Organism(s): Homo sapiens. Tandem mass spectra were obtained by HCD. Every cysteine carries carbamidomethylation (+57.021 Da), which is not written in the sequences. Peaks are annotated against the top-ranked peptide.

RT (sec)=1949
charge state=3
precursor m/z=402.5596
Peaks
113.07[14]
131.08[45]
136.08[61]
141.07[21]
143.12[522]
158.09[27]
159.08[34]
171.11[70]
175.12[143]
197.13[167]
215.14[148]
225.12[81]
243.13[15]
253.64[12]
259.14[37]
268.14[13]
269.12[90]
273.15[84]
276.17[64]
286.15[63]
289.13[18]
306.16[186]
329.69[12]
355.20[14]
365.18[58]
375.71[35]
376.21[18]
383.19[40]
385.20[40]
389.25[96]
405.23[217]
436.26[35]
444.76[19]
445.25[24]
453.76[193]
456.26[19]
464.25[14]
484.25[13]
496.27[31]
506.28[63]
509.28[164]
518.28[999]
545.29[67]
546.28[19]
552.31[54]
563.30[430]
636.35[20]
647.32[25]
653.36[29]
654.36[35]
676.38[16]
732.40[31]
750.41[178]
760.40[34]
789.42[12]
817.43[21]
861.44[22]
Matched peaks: 175.12 (y1 +R) | 276.17 (y2 +T) | 389.25 (y3 +I) | 552.31 (y4 +Y) | 653.36 (y5 +T) | 750.41 (y6 +P) | 375.71 (y6 2+) | 453.76 (y7 2+ +R) | 518.28 (y8 2+ +E) | 171.11 (b2 +GI) | 456.26 (b4 +ER) | 654.36 (b6 +PT) | 817.43 (b7 +Y) | 158.09 (y1-NH3) | 259.14 (y2-NH3) | 732.40 (y6-H2O) | 444.76 (y7-H2O 2+) | 445.25 (y7-NH3 2+) | 509.28 (y8-H2O 2+) | 636.35 (b6-H2O) | 143.12 (a2) | 789.42 (a7) | 197.13 (internal IT-H2O) | 215.14 (internal IT) | 225.12 (internal IE-H2O) | 243.13 (internal IE) | 268.14 (internal ER-H2O) | 286.15 (internal ER) | 484.25 (internal ERPT) | 136.08 (imm. Y)
Putative peptide: GIERPTYITR [confident, 99%]
Mods: none
Formula: C53H88N16O16
Theoretical neutral mass: 1204.6564 Da
Mass error: +0.5 ppm
Explained intensity: 67%
Bonds covered: 8 of 9
From protein: PR domain zinc finger protein 1 (PRDM1, O75626)
Residues whose order the peaks leave open: G1-I2